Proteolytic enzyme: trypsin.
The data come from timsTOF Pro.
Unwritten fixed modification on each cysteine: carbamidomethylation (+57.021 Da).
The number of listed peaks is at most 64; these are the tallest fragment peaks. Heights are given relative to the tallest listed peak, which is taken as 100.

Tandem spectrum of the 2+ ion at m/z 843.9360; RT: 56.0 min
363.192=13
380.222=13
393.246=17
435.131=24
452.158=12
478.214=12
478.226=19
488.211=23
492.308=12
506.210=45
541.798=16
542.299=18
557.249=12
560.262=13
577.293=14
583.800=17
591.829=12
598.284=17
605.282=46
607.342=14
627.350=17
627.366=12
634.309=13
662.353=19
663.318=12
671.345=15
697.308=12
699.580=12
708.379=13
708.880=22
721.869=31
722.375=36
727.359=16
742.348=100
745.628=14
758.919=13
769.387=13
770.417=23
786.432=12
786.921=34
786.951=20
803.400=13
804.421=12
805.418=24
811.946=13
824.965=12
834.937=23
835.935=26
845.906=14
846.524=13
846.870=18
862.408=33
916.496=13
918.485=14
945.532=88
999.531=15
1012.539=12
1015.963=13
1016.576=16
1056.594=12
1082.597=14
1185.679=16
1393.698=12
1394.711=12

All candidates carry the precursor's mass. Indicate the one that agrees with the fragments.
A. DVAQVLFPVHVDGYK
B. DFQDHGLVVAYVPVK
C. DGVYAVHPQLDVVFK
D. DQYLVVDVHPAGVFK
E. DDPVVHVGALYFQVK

Chosen: C (DGVYAVHPQLDVVFK). Ion types: b and y; matched: 1 for A, 1 for B, 11 for C, 4 for D and 3 for E.

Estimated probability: 99%
Interpreted peaks: 393.246 is y3, 488.211 is b5-H2O, 492.308 is y4, 541.798 is y9^2, 542.299 is y9^2 13C, 577.293 is a6, 598.284 is b11^2, 605.282 is b6, 607.342 is y5, 708.379 is y12^2, 742.348 is b7, 786.432 is y14^2, 834.937 is precursor-H2O^2, 945.532 is y8, 1082.597 is y9, 1393.698 is b13, 1394.711 is b13 13C